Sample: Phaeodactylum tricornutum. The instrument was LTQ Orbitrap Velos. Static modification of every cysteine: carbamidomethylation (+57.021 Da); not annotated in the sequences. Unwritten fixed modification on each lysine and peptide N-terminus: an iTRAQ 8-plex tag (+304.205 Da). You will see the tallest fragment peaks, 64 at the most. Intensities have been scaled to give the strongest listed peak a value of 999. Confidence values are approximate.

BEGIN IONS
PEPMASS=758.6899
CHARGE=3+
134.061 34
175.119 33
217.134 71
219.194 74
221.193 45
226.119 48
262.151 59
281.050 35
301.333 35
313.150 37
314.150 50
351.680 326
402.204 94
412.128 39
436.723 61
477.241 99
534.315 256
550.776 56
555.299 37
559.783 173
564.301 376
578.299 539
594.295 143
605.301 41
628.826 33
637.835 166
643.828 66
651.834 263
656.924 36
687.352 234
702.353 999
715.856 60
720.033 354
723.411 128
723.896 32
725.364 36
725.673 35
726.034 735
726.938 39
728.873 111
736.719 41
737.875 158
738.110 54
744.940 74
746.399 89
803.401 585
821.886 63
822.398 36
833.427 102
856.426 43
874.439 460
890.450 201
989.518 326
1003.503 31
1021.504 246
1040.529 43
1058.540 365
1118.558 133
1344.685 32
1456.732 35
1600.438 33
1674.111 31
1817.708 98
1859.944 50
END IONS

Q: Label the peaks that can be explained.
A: 175.12 y1+; 262.15 y2+; 477.24 y4+; 605.30 y5+; 702.35 y6+; 351.68 y6++; 803.40 y7+; 402.20 y7++; 874.44 y8+; 1021.50 y9+; 1118.56 y10+; 559.78 y10++; 534.32 b3+; 746.40 b5+; 833.43 b6+; 890.45 b7+; 989.52 b8+; 856.43 y8-H2O+; 1003.50 y9-H2O+; 550.78 y10-H2O++; 594.30 y11-H3PO4++; 643.83 y12-H3PO4++; 715.86 y14-H3PO4++; 821.89 y16-H3PO4++; 1058.54 b9-H3PO4+; 726.03 p-H3PO4+++; 226.12 internal PQ; 313.15 internal PQS; 412.13 internal S[Phospho]PF; 822.40 y16-H3PO4++ isotope

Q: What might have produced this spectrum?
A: GATPDSGVS[Phospho]PFATPQSQSR
Chance of being right: 99%

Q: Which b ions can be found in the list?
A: b3, b5, b6, b7 and b8.

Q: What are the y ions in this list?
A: y1, y2, y4, y5, y6, y7, y8, y9 and y10.

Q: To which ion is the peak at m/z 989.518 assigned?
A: Peak at m/z 989.518, assigned b8+: the first 8 residues (GATPDSGV), charge 1+.